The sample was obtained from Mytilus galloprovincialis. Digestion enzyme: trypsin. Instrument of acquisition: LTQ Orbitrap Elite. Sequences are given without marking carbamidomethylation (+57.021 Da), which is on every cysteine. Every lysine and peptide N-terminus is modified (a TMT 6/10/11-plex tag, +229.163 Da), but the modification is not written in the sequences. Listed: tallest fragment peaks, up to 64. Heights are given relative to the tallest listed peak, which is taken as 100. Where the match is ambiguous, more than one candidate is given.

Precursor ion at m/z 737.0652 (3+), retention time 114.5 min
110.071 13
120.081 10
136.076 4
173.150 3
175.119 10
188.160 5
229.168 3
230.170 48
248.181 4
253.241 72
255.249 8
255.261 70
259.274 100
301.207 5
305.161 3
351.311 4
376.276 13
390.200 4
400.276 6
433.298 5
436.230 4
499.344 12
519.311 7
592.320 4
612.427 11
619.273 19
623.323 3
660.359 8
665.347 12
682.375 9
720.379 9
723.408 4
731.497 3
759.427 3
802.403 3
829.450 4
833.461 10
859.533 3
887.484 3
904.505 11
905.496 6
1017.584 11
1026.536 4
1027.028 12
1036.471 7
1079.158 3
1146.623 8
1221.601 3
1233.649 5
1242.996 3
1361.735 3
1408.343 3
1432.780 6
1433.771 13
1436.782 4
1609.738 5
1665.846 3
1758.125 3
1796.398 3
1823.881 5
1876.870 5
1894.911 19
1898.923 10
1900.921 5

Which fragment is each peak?
120.08 [F immonium]; 175.12 [y1]; 230.17 [whole tag]; 305.16 [y2-NH3]; 390.20 [b1]; 436.23 [y3]; 592.32 [y5]; 619.27 [b3]; 720.38 [y6]; 833.46 [y7]; 887.48 [b12 2+]; 904.51 [y8]; 1017.58 [y9]; 1146.62 [y10]; 1233.65 [y11]

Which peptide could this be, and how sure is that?
CNDKSELAIQGVNFR (confident)